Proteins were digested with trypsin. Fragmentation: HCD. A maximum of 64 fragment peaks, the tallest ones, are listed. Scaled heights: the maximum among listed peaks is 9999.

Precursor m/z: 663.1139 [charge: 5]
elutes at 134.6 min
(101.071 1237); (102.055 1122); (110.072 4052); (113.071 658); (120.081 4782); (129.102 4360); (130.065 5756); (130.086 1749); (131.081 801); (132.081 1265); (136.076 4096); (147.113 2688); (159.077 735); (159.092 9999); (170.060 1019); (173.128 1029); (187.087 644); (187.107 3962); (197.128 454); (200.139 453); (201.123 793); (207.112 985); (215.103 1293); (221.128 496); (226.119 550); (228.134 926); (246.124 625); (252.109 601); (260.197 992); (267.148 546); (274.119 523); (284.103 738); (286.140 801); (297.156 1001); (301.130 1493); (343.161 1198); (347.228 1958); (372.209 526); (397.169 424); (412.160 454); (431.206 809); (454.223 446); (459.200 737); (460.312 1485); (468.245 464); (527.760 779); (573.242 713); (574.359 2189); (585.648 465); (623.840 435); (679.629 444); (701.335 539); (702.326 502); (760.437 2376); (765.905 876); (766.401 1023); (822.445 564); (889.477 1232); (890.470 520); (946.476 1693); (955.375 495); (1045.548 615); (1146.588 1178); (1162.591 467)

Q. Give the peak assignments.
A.
  147.11 y1 +K
  260.20 y2 +I
  347.23 y3 +S
  460.31 y4 +L
  574.36 y5 +N
  760.44 y6 +W
  889.48 y7 +E
  1162.59 y9 +SW
  159.08 b2 +GT
  459.20 b4 +YH
  573.24 b5 +N
  701.34 b6 +K
  679.63 b17 3+
  129.10 y1-H2O
  130.09 y1-NH3
  372.21 y6-NH3 2+
  131.08 a2
  431.21 a4
  173.13 int LS-CO
  200.14 int NL-CO
  201.12 int LS
  228.13 int NL
  246.12 int SW-CO
  252.11 int HN
  274.12 int SW
  301.13 int YH
  101.07 Imm-Q
  102.06 Imm-E
  110.07 Imm-H
  120.08 Imm-F
  136.08 Imm-Y
  159.09 Imm-W

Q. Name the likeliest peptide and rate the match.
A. GTYHNKSFFTDDDKQDHLSWEWNLSIK
Conf.: 0.99

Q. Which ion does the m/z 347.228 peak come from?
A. m/z 347.228 is identified as y3, representing the last 3 residues (SIK), charge 1+.